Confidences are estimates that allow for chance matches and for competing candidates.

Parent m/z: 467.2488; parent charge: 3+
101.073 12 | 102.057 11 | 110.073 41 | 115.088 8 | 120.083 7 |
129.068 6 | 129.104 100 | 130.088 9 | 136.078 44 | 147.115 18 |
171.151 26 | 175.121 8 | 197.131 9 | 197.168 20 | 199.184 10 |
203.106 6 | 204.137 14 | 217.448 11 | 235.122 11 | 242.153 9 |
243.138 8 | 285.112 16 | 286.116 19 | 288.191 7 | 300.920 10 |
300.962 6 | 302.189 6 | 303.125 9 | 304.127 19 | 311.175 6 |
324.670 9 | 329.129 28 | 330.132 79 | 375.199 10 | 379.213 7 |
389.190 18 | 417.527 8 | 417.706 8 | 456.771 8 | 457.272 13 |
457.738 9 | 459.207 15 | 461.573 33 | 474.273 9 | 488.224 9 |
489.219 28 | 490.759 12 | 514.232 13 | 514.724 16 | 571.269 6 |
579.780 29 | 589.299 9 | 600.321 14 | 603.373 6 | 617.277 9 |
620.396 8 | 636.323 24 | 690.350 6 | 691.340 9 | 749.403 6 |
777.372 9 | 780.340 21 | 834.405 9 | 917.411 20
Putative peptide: KIIQHYQGMD(-18.01)GK 85%
Modifications: dehydration on D10
Theoretical neutral mass: 1398.7078 Da
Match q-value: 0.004
Protein match: Glutamine--fructose-6-phosphate aminotransferase [isomerizing] (glmS, A0AAW9JYT9)
Residues: 267-278
Neutral mass: 1398.725 Da
Residues the ladder does not order: I3-Q4, G8-D10
Fragment annotation:
101.073 12 = imm. Q | 102.057 11 = n/a | 110.073 41 = imm. H | 115.088 8 = n/a | 120.083 7 = n/a |
129.068 6 = n/a | 129.104 100 = y1-H2O | 130.088 9 = y1-NH3 | 136.078 44 = imm. Y | 147.115 18 = y1 |
171.151 26 = n/a | 175.121 8 = n/a | 197.131 9 = n/a | 197.168 20 = n/a | 199.184 10 = n/a |
203.106 6 = n/a | 204.137 14 = y2 | 217.448 11 = n/a | 235.122 11 = n/a | 242.153 9 = n/a |
243.138 8 = n/a | 285.112 16 = n/a | 286.116 19 = n/a | 288.191 7 = n/a | 300.920 10 = n/a |
300.962 6 = n/a | 302.189 6 = b5-NH3^2+ | 303.125 9 = n/a | 304.127 19 = n/a | 311.175 6 = n/a |
324.670 9 = n/a | 329.129 28 = n/a | 330.132 79 = n/a | 375.199 10 = n/a | 379.213 7 = int. IQH |
389.190 18 = n/a | 417.527 8 = n/a | 417.706 8 = n/a | 456.771 8 = n/a | 457.272 13 = n/a |
457.738 9 = n/a | 459.207 15 = y8^2+ | 461.573 33 = precursor-NH3^3+ | 474.273 9 = n/a | 488.224 9 = n/a |
489.219 28 = y5 | 490.759 12 = n/a | 514.232 13 = y9-H2O^2+ | 514.724 16 = y9-NH3^2+ | 571.269 6 = y10-NH3^2+ |
579.780 29 = y10^2+ | 589.299 9 = n/a | 600.321 14 = n/a | 603.373 6 = b5-NH3 | 617.277 9 = y6 |
620.396 8 = b5 | 636.323 24 = y11^2+ | 690.350 6 = n/a | 691.340 9 = n/a | 749.403 6 = n/a |
777.372 9 = n/a | 780.340 21 = y7 | 834.405 9 = n/a | 917.411 20 = y8

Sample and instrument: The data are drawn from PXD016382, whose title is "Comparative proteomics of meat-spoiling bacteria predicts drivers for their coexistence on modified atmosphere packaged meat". Experimental condition: material: bacterial cells; medium: meat simulation medium; time: exponential growth phase. Protein digestion was performed with trypsin. Fragmentation by HCD; spectra measured on Q Exactive HF-X.